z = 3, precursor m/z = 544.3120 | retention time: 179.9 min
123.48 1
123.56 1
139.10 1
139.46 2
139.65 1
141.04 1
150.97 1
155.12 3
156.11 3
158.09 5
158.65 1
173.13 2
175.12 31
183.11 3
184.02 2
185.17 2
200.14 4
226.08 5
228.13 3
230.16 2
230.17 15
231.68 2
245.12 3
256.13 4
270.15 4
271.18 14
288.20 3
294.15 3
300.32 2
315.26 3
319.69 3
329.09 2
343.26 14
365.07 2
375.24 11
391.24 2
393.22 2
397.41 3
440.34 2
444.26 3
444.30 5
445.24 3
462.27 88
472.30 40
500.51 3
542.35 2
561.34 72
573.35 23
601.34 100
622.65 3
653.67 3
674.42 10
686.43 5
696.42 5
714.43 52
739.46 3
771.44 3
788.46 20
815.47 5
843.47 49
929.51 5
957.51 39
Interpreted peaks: 175.12 (y1 +R); 288.20 (y2 +L); 375.24 (y3 +S); 462.27 (y4 +S); 561.34 (y5 +V); 674.42 (y6 +L); 788.46 (y7 +N); 343.26 (b1 +(tmt)-L); 472.30 (b2 +E); 601.34 (b3 +E); 714.43 (b4 +L); 843.47 (b5 +E); 957.51 (b6 +N); 158.09 (y1-NH3); 271.18 (y2-NH3); 444.26 (y4-H2O); 445.24 (y4-NH3); 771.44 (y7-NH3); 696.42 (b4-H2O); 315.26 (a1); 444.30 (a2); 573.35 (a3); 686.43 (a4); 815.47 (a5); 929.51 (a6); 200.14 (NL-CO internal); 228.13 (NL internal); 230.17 (cleaved tag)
Interpretation: (tmt)-LEELENLVSSLR
Chance of being right: 99%
PTMs: a TMT 6/10/11-plex tag on the N-terminus
Chemical formula: C68[13C]4H124N17[15N]O24
Monoisotopic mass: 1629.9140 Da
Mass error: +0.1 ppm
From protein: Tenascin (TNC, P24821)
Location: 126-137
Order taken from the database: none

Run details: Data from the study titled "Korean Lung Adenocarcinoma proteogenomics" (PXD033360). Source organism: Homo sapiens. Sample conditions: material: lung tissue; clinical group: never-smoker lung adenocarcinoma without EGFR or ALK alteration; extract: tryptic peptides, high-pH reversed-phase fraction, global proteome; fraction: 12. Digestion was done with trypsin. The mass spectrometer used was Q Exactive, with HCD as the fragmentation method.